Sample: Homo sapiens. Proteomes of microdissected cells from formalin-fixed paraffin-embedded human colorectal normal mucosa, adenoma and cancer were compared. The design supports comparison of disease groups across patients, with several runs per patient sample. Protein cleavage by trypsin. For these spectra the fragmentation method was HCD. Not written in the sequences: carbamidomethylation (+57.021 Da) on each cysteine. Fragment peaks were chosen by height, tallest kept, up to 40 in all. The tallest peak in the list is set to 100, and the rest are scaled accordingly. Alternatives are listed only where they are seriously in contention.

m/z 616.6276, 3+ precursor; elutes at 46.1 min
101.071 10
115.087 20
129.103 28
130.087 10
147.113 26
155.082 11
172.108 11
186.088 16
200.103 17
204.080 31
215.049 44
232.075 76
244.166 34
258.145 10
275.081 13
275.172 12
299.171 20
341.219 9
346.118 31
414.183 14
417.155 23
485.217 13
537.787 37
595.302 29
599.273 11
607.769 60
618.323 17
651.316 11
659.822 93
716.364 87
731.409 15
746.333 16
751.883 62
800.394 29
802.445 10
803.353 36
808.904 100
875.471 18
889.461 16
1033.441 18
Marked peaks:
| m/z | ion |
|---|---|
| 147.11 | y1 +K |
| 275.17 | y2 +Q |
| 875.47 | y7 |
| 537.79 | y9 2+ +AQ |
| 595.30 | y10 2+ +D |
| 659.82 | y11 2+ +E |
| 716.36 | y12 2+ +I |
| 751.88 | y13 2+ +A |
| 808.90 | y14 2+ +N |
| 232.08 | b2 +AC |
| 346.12 | b3 +N |
| 417.16 | b4 +A |
| 129.10 | y1-H2O |
| 130.09 | y1-NH3 |
| 258.15 | y2-NH3 |
| 800.39 | y14-NH3 2+ |
| 204.08 | a2 |
| 172.11 | int(AQ-CO) |
| 186.09 | int(NA) |
| 200.10 | int(AQ) |
| 275.08 | int(CN) |
| 299.17 | int(NAI) |
| 101.07 | immonium Q |
Peptide candidates:
#1 ACNAIEDAQSTRQQQK [0.99]
Modified residues: only the fixed ones
Formula: C72H122N26O29S
Precursor error: +1.0 ppm
Explained intensity: 69%
Backbone bonds with an ion: 9 of 15
Species: Homo sapiens
Measured neutral mass: 1846.861 Da
Order not fixed by the main ion series: A1-C2, A8-Q9, S10-Q14